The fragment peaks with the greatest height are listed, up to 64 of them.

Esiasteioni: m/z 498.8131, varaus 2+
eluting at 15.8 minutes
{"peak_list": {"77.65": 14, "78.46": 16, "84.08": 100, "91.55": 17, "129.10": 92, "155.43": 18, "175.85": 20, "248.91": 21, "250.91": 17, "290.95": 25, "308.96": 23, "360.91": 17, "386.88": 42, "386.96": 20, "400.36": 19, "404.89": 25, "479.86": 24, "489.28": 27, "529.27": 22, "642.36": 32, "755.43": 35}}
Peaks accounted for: 84.08 imm. K-NH3 | 129.10 y1-H2O | 529.27 y5 | 642.36 y6 | 755.43 y7
Match: KLILHASSK (very likely)
PTMs: none
Molecular formula: C45H81N13O12
Mass error: -1.1 ppm
Bonds covered: 3 of 8
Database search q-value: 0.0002
Source protein: Penicillin-binding protein 1 (BATR1942_02680, A0ABN3Z7L4)
Species: Bacillus atrophaeus
Measured neutral mass: 995.612 Da

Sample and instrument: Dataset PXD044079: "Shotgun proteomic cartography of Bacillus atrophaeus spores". The origin of the sample is Bacillus atrophaeus ATCC 9372. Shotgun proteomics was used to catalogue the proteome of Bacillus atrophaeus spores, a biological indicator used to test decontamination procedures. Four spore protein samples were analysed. The sample: strain: ATCC 9372; material: spores; extract: SDS-PAGE single band, trypsin digest. The protein sample was treated with trypsin for digestion. The spectra were recorded on Q Exactive HF.